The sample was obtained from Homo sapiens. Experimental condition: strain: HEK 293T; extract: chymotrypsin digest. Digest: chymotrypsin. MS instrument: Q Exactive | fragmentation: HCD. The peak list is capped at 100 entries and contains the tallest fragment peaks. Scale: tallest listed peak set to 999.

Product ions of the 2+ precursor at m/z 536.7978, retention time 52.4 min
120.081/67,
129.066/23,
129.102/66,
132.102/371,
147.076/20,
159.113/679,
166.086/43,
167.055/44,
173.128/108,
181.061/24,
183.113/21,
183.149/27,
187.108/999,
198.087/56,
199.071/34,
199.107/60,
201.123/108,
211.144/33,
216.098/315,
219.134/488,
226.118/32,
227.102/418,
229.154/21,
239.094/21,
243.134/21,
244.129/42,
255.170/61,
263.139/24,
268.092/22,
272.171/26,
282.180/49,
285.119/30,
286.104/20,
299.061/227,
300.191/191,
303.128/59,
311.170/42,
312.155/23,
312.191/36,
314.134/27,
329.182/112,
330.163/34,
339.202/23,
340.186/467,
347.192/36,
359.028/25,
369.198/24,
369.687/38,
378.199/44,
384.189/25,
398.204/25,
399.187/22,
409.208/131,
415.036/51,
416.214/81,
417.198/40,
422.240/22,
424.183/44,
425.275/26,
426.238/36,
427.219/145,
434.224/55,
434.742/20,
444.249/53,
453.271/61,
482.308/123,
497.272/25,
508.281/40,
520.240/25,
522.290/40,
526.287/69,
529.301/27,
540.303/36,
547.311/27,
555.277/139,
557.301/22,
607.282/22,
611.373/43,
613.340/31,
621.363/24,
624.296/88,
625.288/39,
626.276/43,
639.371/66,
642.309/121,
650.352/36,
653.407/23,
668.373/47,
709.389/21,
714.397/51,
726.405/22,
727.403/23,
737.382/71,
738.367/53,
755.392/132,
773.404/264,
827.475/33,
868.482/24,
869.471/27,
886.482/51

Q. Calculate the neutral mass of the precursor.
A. 1071.581 Da = 2 × (m/z − 1.00728).

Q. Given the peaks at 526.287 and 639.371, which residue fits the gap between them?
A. With a residue mass of 113.084, leucine or isoleucine (L/I) matches the gap of 113.084.

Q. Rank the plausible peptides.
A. SVLPELSQSL
Conf.: near certain

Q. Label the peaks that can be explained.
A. b2 at 187.108, a2 at 159.113, y2 at 219.134, int. LPE at 340.186, int. PE at 227.102, y1 at 132.102, int. SQ at 216.098, y7 at 773.404, b3 at 300.191, int. PELS at 427.219, int. PELSQ at 555.277, y7-H2O at 755.392, int. PELSQS at 642.309, y3-H2O at 329.182, y2-H2O at 201.123, y4-H2O at 416.214, b5 at 526.287, b6 at 639.371, int. LPEL at 453.271, int. PE-CO at 199.107, int. SQS at 303.128, int. SQ-H2O at 198.087, y4 at 434.224, y8 at 886.482, b3-H2O at 282.180, a6 at 611.373, b5-H2O at 508.281, y4-NH3 at 417.198, y3 at 347.192, y3-NH3 at 330.163, int. LP at 211.144, int. SQS-H2O at 285.119, y5 at 547.311, y5-H2O at 529.301, int. LP-CO at 183.149, y8-H2O at 868.482, b6-H2O at 621.363, b7 at 726.405, int. EL at 243.134

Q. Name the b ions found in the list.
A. b2, b3, b5, b6 and b7.

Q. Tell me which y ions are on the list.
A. y1, y2, y3, y4, y5, y7 and y8.

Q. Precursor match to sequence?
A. Theory gives m/z 536.7979; the error is then -0.1 ppm.